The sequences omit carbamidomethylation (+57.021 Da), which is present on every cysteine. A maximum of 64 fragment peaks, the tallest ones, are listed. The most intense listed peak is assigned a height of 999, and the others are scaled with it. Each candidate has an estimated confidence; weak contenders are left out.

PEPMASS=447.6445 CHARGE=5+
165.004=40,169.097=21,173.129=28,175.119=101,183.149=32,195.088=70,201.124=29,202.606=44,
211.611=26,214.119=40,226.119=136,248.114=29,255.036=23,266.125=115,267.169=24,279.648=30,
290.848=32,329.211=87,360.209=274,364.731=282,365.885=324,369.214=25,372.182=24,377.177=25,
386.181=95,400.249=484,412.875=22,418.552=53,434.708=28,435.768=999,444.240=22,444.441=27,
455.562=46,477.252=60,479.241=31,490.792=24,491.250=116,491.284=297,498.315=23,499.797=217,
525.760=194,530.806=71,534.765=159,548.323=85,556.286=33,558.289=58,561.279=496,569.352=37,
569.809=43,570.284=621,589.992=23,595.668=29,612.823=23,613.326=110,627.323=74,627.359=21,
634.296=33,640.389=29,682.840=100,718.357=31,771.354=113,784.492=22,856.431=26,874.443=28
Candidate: HGAPSPSHPISAPQAAAAAALRR (very high, 99%)
Formula: C96H156N34O28 | Calculated monoisotopic mass: 2233.1828 Da | Explained intensity: 83% | Cleavages seen: 15 of 22 | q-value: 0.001 | Protein's organism: Homo sapiens | Measured neutral mass: 2233.186 Da
Matched peaks: 175.119 is y_1; 329.211 is y_6^2; 364.731 is y_7^2; 400.249 is y_8^2; 267.169 is y_8^3; 435.768 is y_9^2; 290.848 is y_9^3; 499.797 is y_10^2; 548.323 is y_11^2; 365.885 is y_11^3; 627.359 is y_13^2; 595.668 is y_18^3; 195.088 is b_2; 266.125 is b_3; 634.296 is b_7; 771.354 is b_8; 386.181 is b_8^2; 434.708 is b_9^2; 491.250 is b_10^2; 534.765 is b_11^2; 570.284 is b_12^2; 412.875 is b_13^3; 682.840 is b_14^2; 455.562 is b_14^3; 718.357 is b_15^2; 479.241 is b_15^3; 498.315 is y_4-17; 569.352 is y_5-17; 640.389 is y_6-17; 491.284 is y_10-17^2; 248.114 is b_3-18; 377.177 is b_8-18^2; 525.760 is b_11-18^2; 561.279 is b_12-18^2; 444.240 is parent-17^5; 169.097 is internal AP; 173.129 is internal IS-28; 201.124 is internal IS; 214.119 is internal AAA; 226.119 is internal PQ; 369.214 is internal PISA; 444.441 is parent-17^5 13C

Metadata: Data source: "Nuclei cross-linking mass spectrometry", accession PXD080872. Sample origin: Homo sapiens. Sample conditions: run type: fraction series; strain: HEK293; material: isolated nuclei; treatment: cross-linked with Azide-A-DSBSO; dose: 4 mM; extract: DBCO-enriched cross-linked peptides. The proteins underwent trypsin digestion. Note that the data were acquired on Orbitrap Exploris 480 with HCD fragmentation.